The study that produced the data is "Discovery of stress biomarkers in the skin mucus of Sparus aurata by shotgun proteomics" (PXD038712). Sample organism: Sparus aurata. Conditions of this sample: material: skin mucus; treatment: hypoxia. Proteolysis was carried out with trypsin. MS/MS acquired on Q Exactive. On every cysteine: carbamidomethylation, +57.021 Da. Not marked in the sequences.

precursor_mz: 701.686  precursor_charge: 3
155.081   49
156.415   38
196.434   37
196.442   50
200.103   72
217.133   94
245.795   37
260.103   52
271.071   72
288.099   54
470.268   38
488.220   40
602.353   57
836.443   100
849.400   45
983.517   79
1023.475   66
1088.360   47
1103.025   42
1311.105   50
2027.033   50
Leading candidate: GAALDVHETEPFSFSTGPLK - 0.90
PTMs: none
Molecular formula: C95H143N23O31
Monoisotopic mass: 2102.0320 Da
Bond coverage: 5 of 19
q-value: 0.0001
Protein: C-terminal binding protein 1 (ctbp1, A0A671VHQ3)
Species: Sparus aurata
Precursor neutral mass: 2102.036 Da
Peak assignments: 200.103 is b3; 602.353 is y6; 836.443 is y8; 983.517 is y9; 1023.475 is b10